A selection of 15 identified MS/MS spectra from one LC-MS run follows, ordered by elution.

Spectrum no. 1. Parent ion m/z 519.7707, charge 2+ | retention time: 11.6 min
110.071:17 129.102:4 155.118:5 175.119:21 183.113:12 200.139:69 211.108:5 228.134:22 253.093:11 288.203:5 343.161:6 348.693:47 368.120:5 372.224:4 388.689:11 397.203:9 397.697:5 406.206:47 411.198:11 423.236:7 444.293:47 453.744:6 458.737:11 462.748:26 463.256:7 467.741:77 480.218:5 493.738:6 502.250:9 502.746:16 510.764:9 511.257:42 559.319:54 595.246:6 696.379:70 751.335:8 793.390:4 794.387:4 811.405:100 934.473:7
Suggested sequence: NLDHDGVIR [confident]
Explained intensity: 77% | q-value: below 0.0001 | Order not fixed by the main ion series: G6-V7
Annotated peaks: {"110.071": "immonium H", "175.119": "y1", "200.139": "a2", "211.108": "b2-NH3", "228.134": "b2", "253.093": "int. DH", "288.203": "y2", "343.161": "b3", "348.693": "y6 2+", "368.120": "int. DHD", "397.203": "y7-H2O 2+", "397.697": "y7-NH3 2+", "406.206": "y7 2+", "444.293": "y4", "453.744": "y8-H2O 2+", "462.748": "y8 2+", "480.218": "b4", "510.764": "p-H2O 2+", "511.257": "p-NH3 2+", "559.319": "y5", "595.246": "b5", "696.379": "y6", "751.335": "b7", "793.390": "y7-H2O", "811.405": "y7"}

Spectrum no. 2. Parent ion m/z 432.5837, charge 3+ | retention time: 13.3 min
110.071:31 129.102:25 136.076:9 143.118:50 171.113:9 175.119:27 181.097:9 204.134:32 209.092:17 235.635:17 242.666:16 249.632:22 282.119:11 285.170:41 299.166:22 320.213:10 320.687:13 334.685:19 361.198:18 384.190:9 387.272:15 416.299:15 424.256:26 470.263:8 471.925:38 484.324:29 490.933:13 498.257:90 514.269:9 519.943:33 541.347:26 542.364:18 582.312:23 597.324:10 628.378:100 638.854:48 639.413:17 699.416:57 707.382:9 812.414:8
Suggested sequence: GFRHVASGPLVR [confident]
Explained intensity: 56% | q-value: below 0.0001 | Order not fixed by the main ion series: G1-R3, L10-V11
Annotated peaks: {"110.071": "immonium H", "143.118": "int. VA-CO", "171.113": "int. VA", "175.119": "y1", "242.666": "y4 2+", "249.632": "b4 2+", "299.166": "b5 2+", "334.685": "b6 2+", "361.198": "b3", "387.272": "y3", "470.263": "a4", "484.324": "y4", "498.257": "b4", "541.347": "y5", "597.324": "b5", "628.378": "y6", "699.416": "y7", "812.414": "b8"}

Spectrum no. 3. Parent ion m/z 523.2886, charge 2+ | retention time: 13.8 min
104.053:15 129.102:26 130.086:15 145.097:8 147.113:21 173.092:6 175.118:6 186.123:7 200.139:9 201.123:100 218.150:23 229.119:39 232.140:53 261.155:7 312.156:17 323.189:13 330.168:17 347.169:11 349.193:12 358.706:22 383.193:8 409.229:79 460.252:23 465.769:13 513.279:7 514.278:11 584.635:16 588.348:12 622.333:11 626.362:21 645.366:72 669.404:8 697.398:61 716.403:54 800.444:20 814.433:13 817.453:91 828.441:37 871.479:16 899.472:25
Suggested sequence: DITAGKLDGR [confident]
Explained intensity: 66% | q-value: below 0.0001 | Order not fixed by the main ion series: none
Annotated peaks: {"145.097": "int. TA-CO", "173.092": "int. TA", "175.118": "y1", "186.123": "int. GK", "201.123": "a2", "229.119": "b2", "232.140": "y2", "312.156": "b3-H2O", "323.189": "y6 2+", "330.168": "b3", "347.169": "y3", "358.706": "y7 2+", "383.193": "b4-H2O", "409.229": "y8 2+", "460.252": "y4", "465.769": "y9 2+", "514.278": "p-H2O 2+", "588.348": "y5", "645.366": "y6", "716.403": "y7", "814.433": "b8", "817.453": "y8"}
Another precursor seems to contribute: ARDVALAMAK, 2+, precursor 523.29. Ions: y1 147.113, y2 218.150, y3 349.193, b5 513.279, b6 626.362, b7 697.398, b8 828.441, b9 899.472

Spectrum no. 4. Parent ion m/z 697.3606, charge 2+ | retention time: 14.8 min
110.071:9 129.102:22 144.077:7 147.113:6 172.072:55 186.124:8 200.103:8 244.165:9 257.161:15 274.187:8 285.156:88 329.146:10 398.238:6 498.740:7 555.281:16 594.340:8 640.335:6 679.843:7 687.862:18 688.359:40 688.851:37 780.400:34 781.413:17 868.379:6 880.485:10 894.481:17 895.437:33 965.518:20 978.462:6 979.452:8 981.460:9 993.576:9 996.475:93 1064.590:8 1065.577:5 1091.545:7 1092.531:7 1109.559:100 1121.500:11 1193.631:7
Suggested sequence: NGIITDGERYQK [confident]
Explained intensity: 71% | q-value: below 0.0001 | Order not fixed by the main ion series: T5-D6, G7-E8, R9-Q11
Annotated peaks: {"129.102": "y1-H2O", "144.077": "a2", "147.113": "y1", "172.072": "b2", "257.161": "a3", "285.156": "b3", "398.238": "b4", "498.740": "y8 2+", "555.281": "y9 2+", "594.340": "y4", "640.335": "y11 2+", "688.359": "p-H2O 2+", "688.851": "p-NH3 2+", "780.400": "y6", "978.462": "y8-H2O", "979.452": "y8-NH3", "996.475": "y8", "1091.545": "y9-H2O", "1092.531": "y9-NH3", "1109.559": "y9"}

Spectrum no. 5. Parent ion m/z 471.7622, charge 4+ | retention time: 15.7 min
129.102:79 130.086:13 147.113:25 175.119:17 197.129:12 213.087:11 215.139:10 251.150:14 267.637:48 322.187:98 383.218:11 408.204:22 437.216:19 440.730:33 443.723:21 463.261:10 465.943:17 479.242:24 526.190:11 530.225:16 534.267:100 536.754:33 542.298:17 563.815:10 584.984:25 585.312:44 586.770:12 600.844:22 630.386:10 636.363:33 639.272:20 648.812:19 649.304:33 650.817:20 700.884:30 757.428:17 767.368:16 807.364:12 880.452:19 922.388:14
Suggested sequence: IQELEASLKRPSQQTR [fairly confident]
Explained intensity: 12% | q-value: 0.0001 | Order not fixed by the main ion series: I1-E3, S7-T15
Annotated peaks: {"175.119": "y1", "600.844": "y10 2+", "636.363": "y11 2+", "700.884": "y12 2+", "757.428": "y13 2+"}
Another precursor seems to contribute: LKLHDSADPDFR, 3+, precursor 471.91. Ions: y2 322.187, y3 437.216, y4 534.267, y7 807.364, b8 880.452, y8 922.388

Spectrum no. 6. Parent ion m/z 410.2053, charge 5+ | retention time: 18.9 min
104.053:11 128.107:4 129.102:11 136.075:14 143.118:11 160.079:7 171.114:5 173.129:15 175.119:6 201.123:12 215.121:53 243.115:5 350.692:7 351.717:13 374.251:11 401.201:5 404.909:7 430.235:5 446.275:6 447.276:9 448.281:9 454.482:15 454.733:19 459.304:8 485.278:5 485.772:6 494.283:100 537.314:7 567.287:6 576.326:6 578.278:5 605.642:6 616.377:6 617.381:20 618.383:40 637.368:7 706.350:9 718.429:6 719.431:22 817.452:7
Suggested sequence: MTPEEKKTWTDYYAKR [fairly confident]
Explained intensity: 12% | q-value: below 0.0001 | Order not fixed by the main ion series: M1-T2, P3-D11, A14-K15
Annotated peaks: {"104.053": "immonium M", "136.075": "immonium Y", "175.119": "y1", "350.692": "y5 2+", "374.251": "y3", "537.314": "y4", "605.642": "y14 3+"}

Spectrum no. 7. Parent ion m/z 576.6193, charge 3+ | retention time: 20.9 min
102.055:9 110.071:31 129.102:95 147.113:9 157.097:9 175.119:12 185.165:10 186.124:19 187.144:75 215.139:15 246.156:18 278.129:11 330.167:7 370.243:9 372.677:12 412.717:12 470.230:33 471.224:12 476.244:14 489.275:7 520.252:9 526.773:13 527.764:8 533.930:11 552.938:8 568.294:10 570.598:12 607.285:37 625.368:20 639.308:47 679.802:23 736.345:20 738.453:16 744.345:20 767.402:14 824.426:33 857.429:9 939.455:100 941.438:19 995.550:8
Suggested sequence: AGKINEEELHSLECR [confident]
Explained intensity: 27% | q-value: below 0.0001 | Order not fixed by the main ion series: N5-E8, L12-E13
Annotated peaks: {"102.055": "immonium E", "110.071": "immonium H", "175.119": "y1", "278.129": "y2", "330.167": "int. SLE", "370.243": "b4", "372.677": "y6 2+", "520.252": "y4", "533.930": "y13 3+", "552.938": "y14 3+", "607.285": "y5", "679.802": "y11 2+", "736.345": "y12 2+", "744.345": "y6", "857.429": "y7"}

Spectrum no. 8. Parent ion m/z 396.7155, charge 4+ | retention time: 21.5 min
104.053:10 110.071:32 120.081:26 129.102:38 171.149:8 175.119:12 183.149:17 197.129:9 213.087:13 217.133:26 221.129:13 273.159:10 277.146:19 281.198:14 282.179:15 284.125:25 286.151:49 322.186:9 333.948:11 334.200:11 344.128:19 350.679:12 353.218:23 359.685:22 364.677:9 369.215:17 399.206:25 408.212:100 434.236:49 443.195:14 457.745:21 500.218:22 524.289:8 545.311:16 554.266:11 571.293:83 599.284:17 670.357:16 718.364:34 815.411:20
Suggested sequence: VKPDMVVPFHTASR [fairly confident]
Explained intensity: 66% | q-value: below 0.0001 | Order not fixed by the main ion series: V1-M5, F9-H10, T11-S13
Annotated peaks: {"104.053": "immonium M", "110.071": "immonium H", "120.081": "immonium F", "175.119": "y1", "197.129": "int. VP", "213.087": "int. PD", "277.146": "b5-H2O 2+", "286.151": "b5 2+", "344.128": "int. PDM", "350.679": "y6-H2O 2+", "359.685": "y6 2+", "399.206": "y7-H2O 2+", "408.212": "y7 2+", "434.236": "y4", "443.195": "int. PDMV", "457.745": "y8 2+", "554.266": "b5-NH3", "571.293": "b5", "670.357": "b6", "718.364": "y6", "815.411": "y7"}

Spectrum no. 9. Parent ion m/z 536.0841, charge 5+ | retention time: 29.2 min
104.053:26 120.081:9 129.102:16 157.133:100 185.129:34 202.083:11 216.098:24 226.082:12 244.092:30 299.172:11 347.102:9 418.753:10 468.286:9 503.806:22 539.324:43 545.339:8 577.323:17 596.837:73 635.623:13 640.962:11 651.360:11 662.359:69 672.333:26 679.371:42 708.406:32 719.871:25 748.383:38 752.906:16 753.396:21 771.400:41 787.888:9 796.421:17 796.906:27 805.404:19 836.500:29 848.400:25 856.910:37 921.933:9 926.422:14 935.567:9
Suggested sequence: ETRVDAVLSNSFGFGGHNSSVIVKR [fairly confident]
Explained intensity: 19% | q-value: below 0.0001 | Order not fixed by the main ion series: E1-A6, L8-N10, G13-F14, G15-R25
Annotated peaks: {"120.081": "immonium F", "577.323": "y11 2+", "672.333": "b6", "679.371": "y13 2+", "752.906": "y14 2+", "753.396": "b7-H2O", "771.400": "b7", "796.421": "y15 2+"}
Another precursor seems to contribute: ALNECNGDMDAAVKYLREK, 4+, precursor 535.76. Ions: b2 185.129, b3 299.172, y4 545.339, y5 708.406, y6 836.500, y7 935.567

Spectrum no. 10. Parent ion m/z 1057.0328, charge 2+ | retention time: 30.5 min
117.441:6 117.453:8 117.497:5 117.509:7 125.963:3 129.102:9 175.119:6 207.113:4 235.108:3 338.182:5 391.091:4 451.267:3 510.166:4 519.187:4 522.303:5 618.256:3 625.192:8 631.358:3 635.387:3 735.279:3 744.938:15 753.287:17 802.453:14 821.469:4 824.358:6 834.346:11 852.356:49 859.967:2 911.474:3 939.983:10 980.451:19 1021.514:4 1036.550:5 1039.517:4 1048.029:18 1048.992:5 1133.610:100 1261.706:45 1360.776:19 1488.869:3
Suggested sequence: AYGCDDKVKPSQWLAIYR [confident]
Explained intensity: 88% | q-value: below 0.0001 | Order not fixed by the main ion series: S11-Q12
Annotated peaks: {"175.119": "y1", "207.113": "a2", "235.108": "b2", "338.182": "y2", "391.091": "int. GCDD", "451.267": "y3", "510.166": "b5", "522.303": "y4", "625.192": "b6", "631.358": "y10 2+", "635.387": "y5", "735.279": "b7-H2O", "744.938": "y12 2+", "753.287": "b7", "802.453": "y13 2+", "821.469": "y6", "824.358": "a8", "834.346": "b8-H2O", "852.356": "b8", "859.967": "y14 2+", "911.474": "y15 2+", "939.983": "y16 2+", "980.451": "b9", "1021.514": "y17 2+", "1036.550": "y8", "1048.029": "p-H2O 2+", "1133.610": "y9", "1261.706": "y10", "1360.776": "y11", "1488.869": "y12"}

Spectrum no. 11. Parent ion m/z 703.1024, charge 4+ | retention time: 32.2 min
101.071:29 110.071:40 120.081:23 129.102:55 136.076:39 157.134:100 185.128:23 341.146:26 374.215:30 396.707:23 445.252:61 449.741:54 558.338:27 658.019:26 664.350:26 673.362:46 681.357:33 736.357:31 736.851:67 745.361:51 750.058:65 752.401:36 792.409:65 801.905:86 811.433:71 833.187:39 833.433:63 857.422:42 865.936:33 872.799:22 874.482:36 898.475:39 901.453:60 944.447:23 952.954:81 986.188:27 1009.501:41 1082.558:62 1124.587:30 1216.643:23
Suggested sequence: YMKGLAQLCAQIQQTHQDASGSFRK [fairly confident]
Explained intensity: 55% | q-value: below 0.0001 | Order not fixed by the main ion series: Y1-A6, Q13-D18, A19-K25
Annotated peaks: {"101.071": "immonium Q", "110.071": "immonium H", "120.081": "immonium F", "129.102": "y1-H2O", "136.076": "immonium Y", "157.134": "int. LA-CO", "185.128": "int. LA", "396.707": "b7 2+", "664.350": "b6", "736.357": "y13-H2O 2+", "736.851": "y13-NH3 2+", "745.361": "y13 2+", "752.401": "y7", "792.409": "b7", "801.905": "y14 2+", "857.422": "y15-NH3 2+", "865.936": "y15 2+", "901.453": "y16 2+", "944.447": "y17-NH3 2+", "952.954": "y17 2+", "1009.501": "y18 2+"}

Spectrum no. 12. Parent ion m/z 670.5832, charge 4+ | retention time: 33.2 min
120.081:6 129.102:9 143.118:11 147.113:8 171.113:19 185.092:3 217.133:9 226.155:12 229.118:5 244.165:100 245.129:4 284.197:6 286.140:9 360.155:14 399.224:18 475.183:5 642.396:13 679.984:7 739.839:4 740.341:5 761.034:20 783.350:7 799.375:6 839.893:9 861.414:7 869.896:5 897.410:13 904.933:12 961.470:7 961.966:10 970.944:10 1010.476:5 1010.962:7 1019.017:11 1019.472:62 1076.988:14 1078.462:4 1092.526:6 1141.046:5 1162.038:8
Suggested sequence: LGLDPFDLSGETHRMHAMQLADPK [fairly confident]
Explained intensity: 63% | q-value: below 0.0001 | Order not fixed by the main ion series: L1-G2, F6-D7, G10-D22
Annotated peaks: {"120.081": "immonium F", "129.102": "y1-H2O", "143.118": "a2", "147.113": "y1", "171.113": "b2", "217.133": "int. PF-CO", "226.155": "y2-H2O", "229.118": "int. LD", "244.165": "y2", "245.129": "int. PF", "284.197": "b3", "286.140": "int. GLD", "360.155": "int. DPF", "399.224": "b4", "475.183": "int. DPFD", "761.034": "y20 3+", "799.375": "y21 3+", "861.414": "y15 2+", "904.933": "y16 2+", "961.470": "y17 2+", "961.966": "y17 2+ isotope", "1010.476": "y18-NH3 2+", "1092.526": "y19 2+", "1141.046": "y20 2+"}

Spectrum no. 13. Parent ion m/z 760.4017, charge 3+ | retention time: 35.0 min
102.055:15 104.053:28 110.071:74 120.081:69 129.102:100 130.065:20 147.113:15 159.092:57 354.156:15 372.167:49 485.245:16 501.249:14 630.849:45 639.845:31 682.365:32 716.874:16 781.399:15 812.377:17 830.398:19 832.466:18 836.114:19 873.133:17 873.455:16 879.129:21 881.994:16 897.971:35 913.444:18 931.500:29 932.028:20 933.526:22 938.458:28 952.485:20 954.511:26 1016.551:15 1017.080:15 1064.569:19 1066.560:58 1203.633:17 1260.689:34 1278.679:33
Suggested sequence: SFHIMLTVFHPETLYGMKK [fairly confident]
Explained intensity: 48% | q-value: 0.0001 | Order not fixed by the main ion series: S1-F2, M5-H10, P11-K18
Annotated peaks: {"102.055": "immonium E", "104.053": "immonium M", "110.071": "immonium H", "120.081": "immonium F", "129.102": "y1-H2O", "147.113": "y1", "354.156": "b3-H2O", "372.167": "b3", "682.365": "y17 3+", "716.874": "y12-NH3 2+", "897.971": "y15 2+", "952.485": "y8-NH3", "954.511": "y16 2+", "1066.560": "y9"}

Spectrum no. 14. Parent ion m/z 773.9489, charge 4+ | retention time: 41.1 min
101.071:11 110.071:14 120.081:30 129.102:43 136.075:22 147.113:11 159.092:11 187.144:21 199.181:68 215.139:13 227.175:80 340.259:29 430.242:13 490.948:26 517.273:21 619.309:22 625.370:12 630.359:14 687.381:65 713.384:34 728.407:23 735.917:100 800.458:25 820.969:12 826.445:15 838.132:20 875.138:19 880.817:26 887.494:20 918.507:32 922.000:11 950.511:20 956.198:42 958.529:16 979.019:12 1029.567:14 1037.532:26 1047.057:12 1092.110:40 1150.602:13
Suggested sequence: ILLLQDTLPDKTTGLPGGTGSAIARELLTK [fairly confident]
Explained intensity: 64% | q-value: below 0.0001 | Order not fixed by the main ion series: D6-L8, P9-T13, G14-L15, T19-T29
Annotated peaks: {"101.071": "immonium Q", "129.102": "y1-H2O", "147.113": "y1", "187.144": "int. TL-CO", "199.181": "a2", "215.139": "int. TL", "227.175": "b2", "340.259": "b3", "490.948": "y15 3+", "630.359": "y12 2+", "687.381": "y14 2+", "728.407": "y22 3+", "735.917": "y15 2+", "820.969": "y17 2+", "838.132": "y25 3+", "880.817": "y26 3+", "918.507": "y27 3+", "956.198": "y28 3+", "1092.110": "y22 2+"}

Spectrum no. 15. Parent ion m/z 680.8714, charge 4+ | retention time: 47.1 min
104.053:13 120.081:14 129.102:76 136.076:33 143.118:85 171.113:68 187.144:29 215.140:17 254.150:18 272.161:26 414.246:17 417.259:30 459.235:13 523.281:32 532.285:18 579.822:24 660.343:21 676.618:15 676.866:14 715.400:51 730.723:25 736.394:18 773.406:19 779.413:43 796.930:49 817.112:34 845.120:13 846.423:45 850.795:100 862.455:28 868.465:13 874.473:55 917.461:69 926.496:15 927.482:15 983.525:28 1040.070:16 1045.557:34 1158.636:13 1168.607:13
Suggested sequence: VATLEQLNKMYASLLKAWQDGKGR [confident]
Explained intensity: 86% | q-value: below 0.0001 | Order not fixed by the main ion series: A12-L14, G21-R24
Annotated peaks: {"104.053": "immonium M", "136.076": "immonium Y", "143.118": "a2", "171.113": "b2", "187.144": "int. TL-CO", "215.140": "int. TL", "254.150": "b3-H2O", "272.161": "b3", "417.259": "y4", "459.235": "y8 2+", "523.281": "y9 2+", "532.285": "y5", "579.822": "y10 2+", "660.343": "y6", "676.618": "p-NH3 4+", "676.866": "p-NH3 4+ isotope", "715.400": "y13 2+", "736.394": "y19 3+", "773.406": "b14-NH3 2+", "779.413": "y20 3+", "796.930": "y14 2+", "817.112": "y21 3+", "846.423": "y7", "850.795": "y22 3+", "862.455": "y15 2+", "874.473": "y23 3+", "917.461": "y8", "926.496": "y16 2+", "983.525": "y17 2+", "1040.070": "y18 2+", "1045.557": "y9", "1158.636": "y10", "1168.607": "y20 2+"}

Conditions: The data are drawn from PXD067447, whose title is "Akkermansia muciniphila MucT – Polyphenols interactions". The sample was sourced from Akkermansia muciniphila ATCC BAA-835. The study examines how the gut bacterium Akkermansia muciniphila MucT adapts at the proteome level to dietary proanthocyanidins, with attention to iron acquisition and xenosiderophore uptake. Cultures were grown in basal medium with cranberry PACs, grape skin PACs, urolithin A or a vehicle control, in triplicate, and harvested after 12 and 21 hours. The sample: strain: MucT (ATCC BAA-835); material: cells; medium: basal medium; treatment: vehicle control; time: 21 h. Digested with trypsin. The mass spectrometer used was Orbitrap Exploris 480, with HCD as the fragmentation method.